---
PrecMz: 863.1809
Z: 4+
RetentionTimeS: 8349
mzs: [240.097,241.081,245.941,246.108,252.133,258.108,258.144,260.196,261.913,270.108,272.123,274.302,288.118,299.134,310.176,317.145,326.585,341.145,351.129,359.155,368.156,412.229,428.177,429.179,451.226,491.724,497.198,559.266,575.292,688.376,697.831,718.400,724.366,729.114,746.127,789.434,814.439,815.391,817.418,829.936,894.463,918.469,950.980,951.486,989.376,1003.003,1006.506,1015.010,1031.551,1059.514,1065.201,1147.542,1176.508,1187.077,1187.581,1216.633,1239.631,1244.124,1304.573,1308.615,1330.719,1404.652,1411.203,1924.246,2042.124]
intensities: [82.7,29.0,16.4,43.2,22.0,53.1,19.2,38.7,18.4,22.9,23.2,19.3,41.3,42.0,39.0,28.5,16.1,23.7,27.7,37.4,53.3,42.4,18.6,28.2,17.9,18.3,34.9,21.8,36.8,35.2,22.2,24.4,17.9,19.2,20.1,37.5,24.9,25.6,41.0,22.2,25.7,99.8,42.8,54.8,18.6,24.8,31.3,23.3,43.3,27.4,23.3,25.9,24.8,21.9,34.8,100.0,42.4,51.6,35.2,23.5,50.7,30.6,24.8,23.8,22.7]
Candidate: SASAEALSSAVSEYRDQAPTVLGQLTELYHQK
Match probability: 0.90
Modified residues: none
Calculated monoisotopic mass: 3448.7110 Da
Precursor error: -4.8 ppm
Explained intensity: 32%
Taxon: Sparus aurata
Order not fixed by the main ion series: S1-S3, E5-L22, G23-Q24, H30-K32
Peaks accounted for: 246.108 = b3; 258.144 = y2-NH3; 270.108 = internal-SAE-H2O; 272.123 = internal-AEA; 288.118 = internal-SAE; 299.134 = b4-H2O; 317.145 = b4; 359.155 = internal-ASAE; 412.229 = y3; 428.177 = b5-H2O; 451.226 = y7-NH3++; 575.292 = y4; 688.376 = y5; 817.418 = y6; 918.469 = y7; 1031.551 = y8; 1216.633 = y10

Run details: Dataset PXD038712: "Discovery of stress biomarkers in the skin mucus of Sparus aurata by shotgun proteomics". The sample analysed here came from Sparus aurata. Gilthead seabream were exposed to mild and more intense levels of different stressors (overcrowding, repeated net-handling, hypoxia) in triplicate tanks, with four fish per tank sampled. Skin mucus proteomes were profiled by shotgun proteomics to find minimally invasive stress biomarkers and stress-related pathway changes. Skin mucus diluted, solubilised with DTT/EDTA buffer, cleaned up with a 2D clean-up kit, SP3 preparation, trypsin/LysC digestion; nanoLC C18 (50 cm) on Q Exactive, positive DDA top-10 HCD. Recorded for this sample: material: skin mucus; treatment: hypoxia. For digestion, trypsin was used. The peptides were measured on Q Exactive.